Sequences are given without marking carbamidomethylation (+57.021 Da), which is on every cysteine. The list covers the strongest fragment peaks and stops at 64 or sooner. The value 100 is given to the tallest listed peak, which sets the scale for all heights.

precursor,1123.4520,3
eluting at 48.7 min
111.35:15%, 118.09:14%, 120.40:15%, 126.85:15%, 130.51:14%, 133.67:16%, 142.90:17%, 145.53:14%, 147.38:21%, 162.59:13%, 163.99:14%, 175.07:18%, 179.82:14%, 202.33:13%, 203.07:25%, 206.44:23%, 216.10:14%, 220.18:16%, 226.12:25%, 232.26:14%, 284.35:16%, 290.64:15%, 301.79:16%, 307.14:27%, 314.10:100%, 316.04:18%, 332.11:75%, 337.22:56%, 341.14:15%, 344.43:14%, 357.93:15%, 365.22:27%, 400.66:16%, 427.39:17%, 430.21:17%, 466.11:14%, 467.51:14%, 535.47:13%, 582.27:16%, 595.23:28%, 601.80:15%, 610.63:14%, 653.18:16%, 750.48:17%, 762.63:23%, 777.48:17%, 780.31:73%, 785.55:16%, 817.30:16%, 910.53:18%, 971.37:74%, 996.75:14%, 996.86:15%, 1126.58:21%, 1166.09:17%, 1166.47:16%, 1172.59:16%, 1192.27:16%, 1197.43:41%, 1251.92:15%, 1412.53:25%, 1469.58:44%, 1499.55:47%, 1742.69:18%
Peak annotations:
m/z 307.14: y2 +CK
m/z 595.23: y4 +CQ
m/z 780.31: y6 +GQ
m/z 1197.43: y10
m/z 1412.53: y12 +SQ
m/z 1499.55: y13 +S
m/z 1742.69: y16 +GSV
m/z 1469.58: y27^2
m/z 203.07: b2 +DS
m/z 332.11: b3 +Q[+0.9840]
m/z 314.10: b3-H2O
m/z 175.07: a2
m/z 341.14: internal DPQ
m/z 365.22: internal PGPI
m/z 582.27: internal PGPIGC
Peptide: DSQ[+0.9840]VPGPIGCNCDPQGSVSSQCDAAGQCQCK
Match probability: 90%
Other contenders: none
Modifications: deamidation on Q3
Error: +2.2 ppm
From protein: Basement membrane-specific heparan sulfate proteoglycan core protein (HSPG2, P98160)
Location: 1266-1296
Residues the ladder does not order: D1-S2, P5-Q15, G16-V18, S20-Q21, C22-A25, G26-Q27, C28-Q29, C30-K31

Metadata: Biological source: Homo sapiens. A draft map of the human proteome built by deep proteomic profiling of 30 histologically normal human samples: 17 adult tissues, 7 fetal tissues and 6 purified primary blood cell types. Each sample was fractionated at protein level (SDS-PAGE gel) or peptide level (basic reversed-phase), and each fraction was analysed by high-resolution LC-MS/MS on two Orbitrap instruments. The sample: clinical group: histologically normal; time: adult; material: gallbladder; extract: basic reversed-phase peptide fractionation; method: basic reversed-phase fractionation, LTQ Orbitrap Elite; fraction: 18. The protein sample was treated with trypsin for digestion. The technique used to fragment the peptides was HCD.